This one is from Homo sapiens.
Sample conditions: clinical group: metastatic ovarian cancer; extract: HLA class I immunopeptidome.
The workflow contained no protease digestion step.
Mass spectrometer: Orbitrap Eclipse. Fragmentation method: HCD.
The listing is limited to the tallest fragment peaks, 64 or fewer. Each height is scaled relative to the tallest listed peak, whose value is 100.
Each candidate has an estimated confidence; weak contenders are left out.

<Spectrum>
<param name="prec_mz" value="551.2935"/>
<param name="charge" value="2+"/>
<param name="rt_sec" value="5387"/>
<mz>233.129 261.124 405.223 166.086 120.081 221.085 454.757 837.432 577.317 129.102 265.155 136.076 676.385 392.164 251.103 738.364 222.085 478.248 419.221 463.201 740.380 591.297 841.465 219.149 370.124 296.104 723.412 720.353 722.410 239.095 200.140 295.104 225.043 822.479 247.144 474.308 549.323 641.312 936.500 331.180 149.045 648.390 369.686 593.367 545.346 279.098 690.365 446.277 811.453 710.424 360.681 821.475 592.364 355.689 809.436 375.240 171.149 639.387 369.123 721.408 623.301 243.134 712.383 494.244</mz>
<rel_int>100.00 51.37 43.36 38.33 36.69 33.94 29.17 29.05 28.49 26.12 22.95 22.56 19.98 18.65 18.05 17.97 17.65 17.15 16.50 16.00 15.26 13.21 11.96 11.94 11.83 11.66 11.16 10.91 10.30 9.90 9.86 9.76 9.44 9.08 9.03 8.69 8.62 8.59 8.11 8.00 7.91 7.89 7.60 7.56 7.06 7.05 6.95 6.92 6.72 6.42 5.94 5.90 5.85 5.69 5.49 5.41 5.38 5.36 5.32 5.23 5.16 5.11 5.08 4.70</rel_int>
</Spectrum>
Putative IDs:
1. PYMAKFVVF: 99%
Modified residues: none
Intensity explained: 54%
Neutral mass: 1100.572 Da
Peaks accounted for:
166.086  y1+ +F
265.155  y2+ +V
639.387  y5+ +KFV
710.424  y6+ +A
841.465  y7+ +M
261.124  b2+ +PY
392.164  b3+ +M
463.201  b4+ +A
591.297  b5+ +K
738.364  b6+ +F
369.686  b6++
837.432  b7+ +V
419.221  b7++
936.500  b8+ +V
247.144  y2-H2O+
720.353  b6-H2O+
360.681  b6-H2O++
233.129  a2+
809.436  a7+
200.140  AK internal
331.180  MAK internal
375.240  KFV internal
446.277  AKFV internal
474.308  KFVV internal
478.248  MAKF internal
494.244  YMAK internal
120.081  immonium F
136.076  immonium Y